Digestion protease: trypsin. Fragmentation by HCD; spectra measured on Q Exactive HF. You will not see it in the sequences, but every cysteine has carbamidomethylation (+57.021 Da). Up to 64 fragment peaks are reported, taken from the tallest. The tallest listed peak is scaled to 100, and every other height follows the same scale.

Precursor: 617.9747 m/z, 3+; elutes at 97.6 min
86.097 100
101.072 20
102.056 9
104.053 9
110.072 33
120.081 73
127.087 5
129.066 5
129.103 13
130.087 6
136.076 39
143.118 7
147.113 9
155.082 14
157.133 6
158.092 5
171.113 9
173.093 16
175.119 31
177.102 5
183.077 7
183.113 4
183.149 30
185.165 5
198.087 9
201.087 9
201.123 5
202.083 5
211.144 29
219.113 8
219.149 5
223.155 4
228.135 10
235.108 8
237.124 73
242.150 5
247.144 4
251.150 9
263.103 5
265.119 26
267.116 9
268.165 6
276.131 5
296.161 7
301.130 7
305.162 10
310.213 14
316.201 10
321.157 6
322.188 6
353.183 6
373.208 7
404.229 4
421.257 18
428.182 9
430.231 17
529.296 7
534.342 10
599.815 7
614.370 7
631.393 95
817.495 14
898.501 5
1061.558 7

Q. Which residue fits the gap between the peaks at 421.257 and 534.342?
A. The residue matching the gap of 113.085 is leucine or isoleucine (L/I), residue mass 113.084.

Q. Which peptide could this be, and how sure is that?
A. TYYMSGGFQSVPIVFR, probability 0.99

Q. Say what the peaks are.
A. 175.119 is y1, 322.188 is y2, 421.257 is y3, 534.342 is y4, 631.393 is y5, 316.201 is y5++, 817.495 is y7, 265.119 is b2, 428.182 is b3, 158.092 is y1-NH3, 305.162 is y2-NH3, 404.229 is y3-NH3, 614.370 is y5-NH3, 237.124 is a2, 183.149 is internal-PI-CO, 202.083 is internal-SGG, 211.144 is internal-PI, 219.149 is internal-VF-CO, 247.144 is internal-VF, 310.213 is internal-VPI, 86.097 is immonium L/I, 101.072 is immonium Q, 104.053 is immonium M, 120.081 is immonium F, 136.076 is immonium Y